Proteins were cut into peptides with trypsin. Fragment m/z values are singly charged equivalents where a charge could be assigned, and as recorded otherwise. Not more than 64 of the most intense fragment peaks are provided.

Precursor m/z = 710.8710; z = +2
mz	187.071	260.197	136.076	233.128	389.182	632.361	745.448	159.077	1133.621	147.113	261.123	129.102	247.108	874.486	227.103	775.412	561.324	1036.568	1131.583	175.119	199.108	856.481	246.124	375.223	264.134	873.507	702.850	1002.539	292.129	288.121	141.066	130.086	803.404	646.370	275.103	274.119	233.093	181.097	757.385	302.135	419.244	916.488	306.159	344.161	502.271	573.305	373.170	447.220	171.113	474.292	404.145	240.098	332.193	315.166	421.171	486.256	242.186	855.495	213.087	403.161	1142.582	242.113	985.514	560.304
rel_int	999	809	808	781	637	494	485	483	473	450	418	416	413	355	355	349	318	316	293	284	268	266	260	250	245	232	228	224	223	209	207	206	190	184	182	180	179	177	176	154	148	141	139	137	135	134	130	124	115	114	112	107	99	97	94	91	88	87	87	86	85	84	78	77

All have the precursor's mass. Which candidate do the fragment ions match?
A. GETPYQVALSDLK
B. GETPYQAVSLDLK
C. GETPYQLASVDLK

C

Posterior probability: 99%
Fragment ions:
- y1-H2O, 129.10
- y1-NH3, 130.09
- Y immonium, 136.08
- y1, 147.11
- a2, 159.08
- internal TP-CO, 171.11
- internal TP-H2O, 181.10
- b2, 187.07
- internal TP, 199.11
- internal PY-CO, 233.13
- y2-H2O, 242.19
- y2, 260.20
- internal PY, 261.12
- internal YQ-CO, 264.13
- b3, 288.12
- internal YQ, 292.13
- internal SVD, 302.14
- internal ASVD, 373.17
- y3, 375.22
- internal PYQ, 389.18
- y4, 474.29
- y5, 561.32
- internal PYQLA, 573.31
- y6, 632.36
- y7, 745.45
- y8-H2O, 855.50
- y8-NH3, 856.48
- y8, 873.51
- y9, 1036.57
- y10, 1133.62